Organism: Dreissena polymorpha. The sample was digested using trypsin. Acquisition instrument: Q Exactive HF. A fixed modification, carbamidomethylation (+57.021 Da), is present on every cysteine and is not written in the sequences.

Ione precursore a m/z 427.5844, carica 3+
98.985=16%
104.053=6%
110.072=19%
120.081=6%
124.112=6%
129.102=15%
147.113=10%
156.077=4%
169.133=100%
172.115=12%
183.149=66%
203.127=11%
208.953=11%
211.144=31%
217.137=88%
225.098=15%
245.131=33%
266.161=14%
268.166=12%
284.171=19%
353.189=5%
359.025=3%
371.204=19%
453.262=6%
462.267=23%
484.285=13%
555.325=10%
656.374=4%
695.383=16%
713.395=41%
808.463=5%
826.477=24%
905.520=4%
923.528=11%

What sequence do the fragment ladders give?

The neutral mass calculated from the precursor m/z 427.5844 and charge 3+ is 1279.731 Da.

y ions, from the C-terminus, starting at water plus a proton (19.018):
y1 147.113: +128.095 = K
y2 284.171: +137.058 = H
y3 371.204: +87.033 = S
y4 484.285: +113.081 = L/I
y5 555.325: +71.040 = A
y6 656.374: +101.049 = T
y7 713.395: +57.021 = G
y8 826.477: +113.082 = L/I
y9 923.528: +97.051 = P
The gap from the last y ion to the whole peptide (MH+) is 357.21, which corresponds to an unread stretch

Result: {357.21}PLGTALSHK, incomplete where a mass is shown. L stands for leucine or isoleucine, which have the same mass.

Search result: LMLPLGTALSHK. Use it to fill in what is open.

LML accounts for the 357.21 gap (calc. 357.209).
Total: 1279.732 Da calculated, 1279.731 Da from the precursor.

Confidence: firm, 99%
Peak labels: a2 217.137, int. LP-CO 183.149, y7 713.395, b2 245.131, int. LP 211.144, y8 826.477, y9^2+ 462.267, y2 284.171, y3 371.204, Imm-H 110.072, y7-H2O 695.383, y1-H2O 129.102, int. SH 225.098, y2-H2O 266.161, y4 484.285, int. PLG 268.166, y9 923.528, y5 555.325, y1 147.113, y9-H2O^2+ 453.262, Imm-M 104.053, y8-H2O 808.463, y3-H2O 353.189, y6 656.374, y9-H2O 905.520